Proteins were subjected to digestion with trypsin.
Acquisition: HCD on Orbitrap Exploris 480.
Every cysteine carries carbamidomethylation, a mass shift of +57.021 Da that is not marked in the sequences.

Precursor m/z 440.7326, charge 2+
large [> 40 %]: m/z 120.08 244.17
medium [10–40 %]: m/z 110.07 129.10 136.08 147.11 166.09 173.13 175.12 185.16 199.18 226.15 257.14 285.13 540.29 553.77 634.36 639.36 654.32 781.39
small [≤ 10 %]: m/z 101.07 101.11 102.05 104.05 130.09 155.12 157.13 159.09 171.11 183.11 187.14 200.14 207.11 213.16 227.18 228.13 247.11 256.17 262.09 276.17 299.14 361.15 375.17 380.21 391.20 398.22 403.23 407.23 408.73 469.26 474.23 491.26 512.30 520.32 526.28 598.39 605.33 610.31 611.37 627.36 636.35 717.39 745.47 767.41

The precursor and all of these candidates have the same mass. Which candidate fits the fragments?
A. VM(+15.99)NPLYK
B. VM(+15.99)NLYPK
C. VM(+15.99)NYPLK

VM(+15.99)NLYPK, listed as B. Compare the matched b and y ions: 7 for A, 10 for B and 7 for C.

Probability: 0.99
Assigned peaks:
m/z 147.11: y1
m/z 244.17: y2
m/z 407.23: y3
m/z 520.32: y4
m/z 634.36: y5
m/z 781.39: y6
m/z 391.20: y6^2
m/z 247.11: b2
m/z 361.15: b3
m/z 474.23: b4
m/z 129.10: y1-18
m/z 130.09: y1-17
m/z 226.15: y2-18
m/z 717.39: y6-64
m/z 183.11: b2-64
m/z 408.73: parent-64^2
m/z 375.17: int. M(+15.99)NL
m/z 101.11: Imm-K
m/z 104.05: Imm-M
m/z 136.08: Imm-Y